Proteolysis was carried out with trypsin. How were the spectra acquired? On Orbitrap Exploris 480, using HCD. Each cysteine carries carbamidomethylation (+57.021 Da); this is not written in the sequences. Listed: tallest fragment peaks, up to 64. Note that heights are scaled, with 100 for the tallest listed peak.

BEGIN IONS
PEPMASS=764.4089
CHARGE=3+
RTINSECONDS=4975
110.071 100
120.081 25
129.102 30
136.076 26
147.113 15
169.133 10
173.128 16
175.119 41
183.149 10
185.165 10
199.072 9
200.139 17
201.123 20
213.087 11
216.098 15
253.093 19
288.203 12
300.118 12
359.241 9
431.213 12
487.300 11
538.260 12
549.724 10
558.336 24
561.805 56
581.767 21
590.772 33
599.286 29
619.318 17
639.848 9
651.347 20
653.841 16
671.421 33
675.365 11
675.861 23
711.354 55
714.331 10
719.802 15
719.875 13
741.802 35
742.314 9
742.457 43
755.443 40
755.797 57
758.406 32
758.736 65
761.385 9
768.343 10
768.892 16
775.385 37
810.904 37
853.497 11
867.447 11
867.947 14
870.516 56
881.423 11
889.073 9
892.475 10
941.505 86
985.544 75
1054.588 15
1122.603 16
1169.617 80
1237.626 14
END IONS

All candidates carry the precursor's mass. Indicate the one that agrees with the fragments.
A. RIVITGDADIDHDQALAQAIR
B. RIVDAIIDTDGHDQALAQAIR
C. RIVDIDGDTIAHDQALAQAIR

Which one? A, RIVITGDADIDHDQALAQAIR. The b and y ions that match come to 24 for A, 17 for B and 17 for C.

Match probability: 99%
Assigned peaks:
110.071: Imm-H
175.119: y1+
253.093: int(DH)
288.203: y2+
359.241: y3+
487.300: y4+
558.336: y5+
561.805: y10++
619.318: y11++
653.841: b12++
671.421: y6+
675.861: y12++
711.354: b13++
742.457: y7+
755.443: b7+
758.406: precursor-H2O+++
758.736: precursor-NH3+++
768.892: y14++
775.385: b14++
810.904: b15++
853.497: y8-NH3+
867.447: b16++
867.947: b16++ iso1
870.516: y8+
941.505: b9+
985.544: y9+
1054.588: b10+
1122.603: y10+
1169.617: b11+
1237.626: y11+